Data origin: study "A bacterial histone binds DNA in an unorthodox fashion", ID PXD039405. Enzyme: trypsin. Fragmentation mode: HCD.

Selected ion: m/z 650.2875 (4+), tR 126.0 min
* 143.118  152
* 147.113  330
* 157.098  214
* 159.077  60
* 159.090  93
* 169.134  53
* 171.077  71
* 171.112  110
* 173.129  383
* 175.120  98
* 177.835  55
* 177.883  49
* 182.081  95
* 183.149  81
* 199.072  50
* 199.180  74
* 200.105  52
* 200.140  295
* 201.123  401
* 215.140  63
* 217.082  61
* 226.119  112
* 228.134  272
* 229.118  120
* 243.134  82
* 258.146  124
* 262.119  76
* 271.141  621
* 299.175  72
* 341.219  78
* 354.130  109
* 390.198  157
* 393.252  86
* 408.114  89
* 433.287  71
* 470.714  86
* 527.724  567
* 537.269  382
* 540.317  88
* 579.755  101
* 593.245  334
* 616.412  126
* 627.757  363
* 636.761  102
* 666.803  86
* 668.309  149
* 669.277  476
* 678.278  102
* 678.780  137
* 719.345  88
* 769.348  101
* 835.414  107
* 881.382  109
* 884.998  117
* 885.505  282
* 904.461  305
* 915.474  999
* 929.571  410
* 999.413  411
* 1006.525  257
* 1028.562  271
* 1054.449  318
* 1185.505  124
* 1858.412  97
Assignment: DAGIHHMYEMSTLIDDTMFNEK (very likely, 90%)
PTMs: none
Theoretical neutral mass: 2597.1236 Da
Mass error: -1.1 ppm
Intensity explained: 30%
Bond coverage: 9 of 21
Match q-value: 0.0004
Protein: Citrate synthase (B9G79_15575, A0A1Z3NBN3)
Taxon: Bdellovibrio bacteriovorus
Precursor neutral mass: 2597.121 Da
Order taken from the database: D1-E9, T12-I14, N20-E21
Fragment matches:
y1 147.113
a2 159.077
y2-H2O 258.146
y3 390.198
b9(2+) 527.724
y4 537.269
b10(2+) 593.245
b11-H2O(2+) 627.757
b11(2+) 636.761
y5 668.309
b12-H2O(2+) 678.278
b12-H2O(2+) isotope 678.780
y6 769.348
y8 999.413
b9 1054.449